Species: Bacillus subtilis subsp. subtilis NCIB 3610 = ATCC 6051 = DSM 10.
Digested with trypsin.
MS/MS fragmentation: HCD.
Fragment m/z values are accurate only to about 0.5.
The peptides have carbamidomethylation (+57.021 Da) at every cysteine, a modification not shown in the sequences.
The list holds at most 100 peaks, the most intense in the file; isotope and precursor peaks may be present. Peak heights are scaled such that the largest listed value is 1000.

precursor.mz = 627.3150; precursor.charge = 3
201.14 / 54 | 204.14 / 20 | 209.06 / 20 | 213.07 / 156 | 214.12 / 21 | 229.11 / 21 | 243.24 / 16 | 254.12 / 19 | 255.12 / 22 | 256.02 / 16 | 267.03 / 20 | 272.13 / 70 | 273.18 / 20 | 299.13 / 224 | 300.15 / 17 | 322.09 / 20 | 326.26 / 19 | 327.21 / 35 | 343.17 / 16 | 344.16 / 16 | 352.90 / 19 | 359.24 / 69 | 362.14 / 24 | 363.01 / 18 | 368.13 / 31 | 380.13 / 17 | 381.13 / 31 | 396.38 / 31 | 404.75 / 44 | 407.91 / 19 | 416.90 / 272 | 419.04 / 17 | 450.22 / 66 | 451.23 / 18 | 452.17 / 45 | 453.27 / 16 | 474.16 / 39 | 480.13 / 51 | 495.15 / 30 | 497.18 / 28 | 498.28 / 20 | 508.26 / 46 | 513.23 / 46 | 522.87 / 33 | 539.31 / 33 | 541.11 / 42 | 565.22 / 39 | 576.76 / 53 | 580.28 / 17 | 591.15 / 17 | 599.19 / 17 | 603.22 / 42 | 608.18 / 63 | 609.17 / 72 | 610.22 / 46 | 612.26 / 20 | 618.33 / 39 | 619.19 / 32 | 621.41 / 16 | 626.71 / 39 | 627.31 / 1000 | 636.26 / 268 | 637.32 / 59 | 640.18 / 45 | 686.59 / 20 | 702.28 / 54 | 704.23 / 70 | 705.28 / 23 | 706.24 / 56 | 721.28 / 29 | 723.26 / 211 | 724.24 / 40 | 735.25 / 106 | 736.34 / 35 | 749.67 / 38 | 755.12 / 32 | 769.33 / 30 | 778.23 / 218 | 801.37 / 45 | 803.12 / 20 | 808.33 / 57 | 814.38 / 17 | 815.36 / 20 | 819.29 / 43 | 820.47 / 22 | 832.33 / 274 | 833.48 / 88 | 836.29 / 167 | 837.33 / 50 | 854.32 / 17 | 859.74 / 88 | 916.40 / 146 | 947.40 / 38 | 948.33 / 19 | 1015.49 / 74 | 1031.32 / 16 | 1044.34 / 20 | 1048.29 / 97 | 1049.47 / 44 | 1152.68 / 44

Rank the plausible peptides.
DLNHQDLPDPVADRFK [confident, 99%]

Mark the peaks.
832.33 y7; 416.90 y7(2+); 636.26 y5; 723.26 b6; 836.29 b7; 735.25 y6; 1048.29 b9; 833.48 y7+i; 450.22 y3; 608.18 b5; 637.32 y5+i; 808.33 a7; 706.24 b6-NH3; 480.13 b4; 837.33 b7+i; 452.17 a4; 1049.47 b9+i; 819.29 b7-NH3; 724.24 b6+i; 565.22 y4; 474.16 y8(2+); 947.40 y8; 736.34 y6+i; 522.87 y9(2+); 368.13 y6(2+); 769.33 y13(2+); 362.14 b6(2+); 820.47 b7-NH3+i; 229.11 b2; 1044.34 y9; 815.36 y7-NH3; 948.33 y8+i; 451.23 y3+i; 814.38 y7-H2O; 591.15 b5-NH3; 343.17 b3; 1031.32 b9-NH3

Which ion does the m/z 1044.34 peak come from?
The peak at m/z 1044.34 is y9: the last 9 residues (PDPVADRFK), charge 1+.